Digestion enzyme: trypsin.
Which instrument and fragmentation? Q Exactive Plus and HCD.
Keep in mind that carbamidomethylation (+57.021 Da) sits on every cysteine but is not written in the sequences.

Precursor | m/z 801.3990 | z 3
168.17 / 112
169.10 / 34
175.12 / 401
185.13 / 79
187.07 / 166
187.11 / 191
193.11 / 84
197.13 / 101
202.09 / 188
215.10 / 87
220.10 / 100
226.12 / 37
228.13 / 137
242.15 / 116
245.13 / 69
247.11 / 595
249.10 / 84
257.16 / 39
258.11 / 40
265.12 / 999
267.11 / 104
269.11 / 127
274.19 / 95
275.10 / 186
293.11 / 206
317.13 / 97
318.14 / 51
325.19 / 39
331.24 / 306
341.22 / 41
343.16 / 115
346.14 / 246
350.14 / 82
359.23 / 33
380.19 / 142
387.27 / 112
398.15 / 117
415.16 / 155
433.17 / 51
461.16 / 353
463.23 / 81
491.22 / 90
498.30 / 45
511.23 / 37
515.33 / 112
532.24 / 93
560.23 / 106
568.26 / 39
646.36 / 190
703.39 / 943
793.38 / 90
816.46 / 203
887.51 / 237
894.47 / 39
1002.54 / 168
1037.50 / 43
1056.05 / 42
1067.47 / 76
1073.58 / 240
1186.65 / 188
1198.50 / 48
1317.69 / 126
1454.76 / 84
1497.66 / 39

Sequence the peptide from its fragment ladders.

The precursor at m/z 801.3990 with charge 3+ has a neutral mass of 2401.175 Da.

In the y series, reading runs from the C-terminus and begins at water plus a proton (19.018):
y1 175.12: +156.10 = R
y2 274.19: +99.07 = V
y3 387.27: +113.08 = L/I
y4 515.33: +128.06 = Q
y5 646.36: +131.03 = M
y6 703.39: +57.03 = G
y7 816.46: +113.07 = L/I
y8 887.51: +71.05 = A
y9 1002.54: +115.03 = D
y10 1073.58: +71.04 = A
y11 1186.65: +113.07 = L/I
y12 1317.69: +131.04 = M
y13 1454.76: +137.07 = H
The gap from the last y ion to the whole peptide (MH+) is 947.42, which corresponds to a stretch that the mass alone does not identify

Result: [947.42 Da]HMLADALGMQLVR, incomplete where a mass is shown. Any L could be I.

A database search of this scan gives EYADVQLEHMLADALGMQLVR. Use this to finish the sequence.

947.42: EYADVQLE, 947.424 by calculation
Its calculated mass is 2401.177 Da, and the precursor gives 2401.175.

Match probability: 99%
Fragment annotation:
y1	175.12
y2	274.19
y3	387.27
y4	515.33
y5	646.36
y6	703.39
y7	816.46
y8	887.51
y9	1002.54
y10	1073.58
y11	1186.65
y12	1317.69
y13	1454.76
b2	293.11
y2-NH3	257.16
y4-NH3	498.30
b2-H2O	275.10
b3-H2O	346.14
b4-H2O	461.16
b5-H2O	560.23
b9-H2O	1067.47
b10-H2O	1198.50
b13-H2O	1497.66
a2	265.12
int(LA)	185.13
int(AD)	187.07
int(DV-CO)	187.11
int(DV)	215.10
int(VQ)	228.13
int(QL)	242.15
int(ML)	245.13
int(EH-H2O)	249.10
int(ADA)	258.11
int(EH)	267.11
int(HM)	269.11
int(GMQ)	317.13
int(VQL)	341.22
int(DVQ)	343.16
int(YAD)	350.14
int(LEH)	380.19
int(EHM)	398.15
int(LEHM)	511.23